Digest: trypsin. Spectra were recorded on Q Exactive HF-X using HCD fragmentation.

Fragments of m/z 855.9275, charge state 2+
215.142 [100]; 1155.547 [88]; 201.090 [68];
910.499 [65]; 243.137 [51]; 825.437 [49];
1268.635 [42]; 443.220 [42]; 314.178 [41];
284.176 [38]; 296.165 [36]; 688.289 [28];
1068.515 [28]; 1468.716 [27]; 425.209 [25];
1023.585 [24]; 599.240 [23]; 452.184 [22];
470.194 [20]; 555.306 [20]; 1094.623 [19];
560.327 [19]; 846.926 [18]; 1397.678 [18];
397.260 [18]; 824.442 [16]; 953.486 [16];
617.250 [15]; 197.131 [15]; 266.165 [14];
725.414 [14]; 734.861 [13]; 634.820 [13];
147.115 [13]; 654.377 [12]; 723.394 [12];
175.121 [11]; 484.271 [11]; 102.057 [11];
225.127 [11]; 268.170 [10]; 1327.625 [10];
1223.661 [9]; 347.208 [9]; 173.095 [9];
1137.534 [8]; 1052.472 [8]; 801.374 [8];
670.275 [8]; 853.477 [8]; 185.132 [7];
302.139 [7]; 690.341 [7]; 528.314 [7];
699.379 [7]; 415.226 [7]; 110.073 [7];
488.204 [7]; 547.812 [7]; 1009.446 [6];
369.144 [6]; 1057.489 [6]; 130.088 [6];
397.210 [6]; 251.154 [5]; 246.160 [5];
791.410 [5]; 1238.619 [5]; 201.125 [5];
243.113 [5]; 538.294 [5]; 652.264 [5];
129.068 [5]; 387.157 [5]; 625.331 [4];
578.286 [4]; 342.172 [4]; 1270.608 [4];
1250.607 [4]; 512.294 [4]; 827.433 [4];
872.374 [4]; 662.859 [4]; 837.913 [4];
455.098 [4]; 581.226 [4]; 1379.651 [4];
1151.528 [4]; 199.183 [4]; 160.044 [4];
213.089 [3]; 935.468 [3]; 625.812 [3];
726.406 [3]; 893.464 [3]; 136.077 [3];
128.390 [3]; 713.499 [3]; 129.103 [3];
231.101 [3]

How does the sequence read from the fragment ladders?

The precursor at m/z 855.9275 with charge 2+ has a neutral mass of 1709.840 Da.

With water plus a proton (19.018) as the starting point, the y ladder from the C-terminus reads:
y1 147.115: +128.097 = K
y2 284.176: +137.061 = H
y3 397.260: +113.084 = L/I
y4 560.327: +163.067 = Y
y5 723.394: +163.067 = Y
y6 824.442: +101.048 = T
y7 953.486: +129.044 = E
y8 1068.515: +115.029 = D
y9 1155.547: +87.032 = S
y10 1268.635: +113.088 = L/I
y11 1397.678: +129.043 = E
y12 1468.716: +71.038 = A
Difference between MH+ and the last y ion: 242.13 = maybe E + L/I, or K + N; order not shown

From the N-terminus, the b series, with one proton (1.007) as its origin:
b2 243.137: +242.130 = maybe E + L/I, or K + N; order not shown
b3 314.178: +71.041 = A
b4 443.220: +129.042 = E
b(n) 1151.528: +708.308 = an open gap

These steps get as far as [242.130]AELSDETYYLHK, leaving the gaps open. Leu and Ile weigh the same, so both are written L.

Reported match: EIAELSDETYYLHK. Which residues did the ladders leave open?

EI weighs 242.127, for the gap of 242.130.
Calculated mass 1709.815 Da; observed 1709.840 Da.

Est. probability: 99%
Peak identities: 102.057 a1, 110.073 imm(H), 129.103 y1-H2O, 130.088 y1-NH3, 136.077 imm(Y), 147.115 y1, 173.095 AE-CO internal, 185.132 IA internal, 201.090 AE internal, 201.125 LS internal, 213.089 ET-H2O internal, 215.142 a2, 225.127 b2-H2O, 231.101 ET internal, 243.137 b2, 251.154 LH internal, 266.165 y2-H2O, 284.176 y2, 296.165 b3-H2O, 314.178 b3, 397.260 y3, 415.226 a4, 425.209 b4-H2O, 443.220 b4, 538.294 b5-H2O, 560.327 y4, 625.331 b6-H2O, 625.812 y10-H2O++, 634.820 y10++, 690.341 y11-H2O++, 723.394 y5, 734.861 y12++, 791.410 y13++, 824.442 y6, 846.926 precursor-H2O++, 935.468 y7-H2O, 953.486 y7, 1068.515 y8, 1137.534 y9-H2O, 1151.528 b10, 1155.547 y9, 1268.635 y10, 1397.678 y11, 1468.716 y12